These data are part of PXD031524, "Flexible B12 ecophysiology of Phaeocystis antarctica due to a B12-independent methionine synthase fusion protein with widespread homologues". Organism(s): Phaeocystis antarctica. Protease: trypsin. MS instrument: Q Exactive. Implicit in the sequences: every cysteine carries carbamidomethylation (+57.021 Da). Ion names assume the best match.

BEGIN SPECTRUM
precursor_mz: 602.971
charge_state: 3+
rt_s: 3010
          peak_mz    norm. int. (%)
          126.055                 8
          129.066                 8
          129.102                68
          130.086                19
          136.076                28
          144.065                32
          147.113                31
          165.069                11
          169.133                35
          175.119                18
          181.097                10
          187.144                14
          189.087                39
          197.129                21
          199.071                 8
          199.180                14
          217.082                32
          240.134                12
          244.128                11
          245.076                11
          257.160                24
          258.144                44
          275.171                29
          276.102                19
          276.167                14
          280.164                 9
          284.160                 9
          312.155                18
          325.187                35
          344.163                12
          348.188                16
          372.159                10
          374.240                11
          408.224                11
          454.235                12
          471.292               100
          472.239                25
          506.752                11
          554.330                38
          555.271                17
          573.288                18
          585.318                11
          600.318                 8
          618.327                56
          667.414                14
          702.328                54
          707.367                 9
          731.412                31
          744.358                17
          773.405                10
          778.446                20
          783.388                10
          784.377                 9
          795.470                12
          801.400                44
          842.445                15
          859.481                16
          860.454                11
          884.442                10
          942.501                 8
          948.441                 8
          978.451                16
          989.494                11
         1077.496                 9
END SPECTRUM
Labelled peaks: 129.102 = y1-H2O | 130.086 = y1-NH3 | 147.113 = y1 | 169.133 = int(PV-CO) | 189.087 = a2 | 197.129 = int(PV) | 199.071 = b2-H2O | 217.082 = b2 | 244.128 = int(KD) | 245.076 = int(DE) | 257.160 = y2-H2O | 258.144 = y2-NH3 | 275.171 = y2 | 276.102 = int(M(ox)Q) | 312.155 = b3-H2O | 325.187 = int(PVQ) | 344.163 = int(M(ox)PV) | 374.240 = y3 | 471.292 = y4 | 472.239 = int(KDEV) | 554.330 = y5-CH4SO | 573.288 = b5 | 618.327 = y5 | 667.414 = y6-CH4SO | 702.328 = b6 | 731.412 = y6 | 773.405 = a7 | 783.388 = b7-H2O | 784.377 = b7-NH3 | 795.470 = y7-CH4SO | 801.400 = b7 | 842.445 = y7-NH3 | 884.442 = b8-CH4SO | 948.441 = b8
Sequence: DTIKDEVM(ox)QIM(ox)PVQK (99%)
Formula: C76H131N19O27S2
Calculated monoisotopic mass: 1805.8903 Da
Precursor neutral mass: 1805.891 Da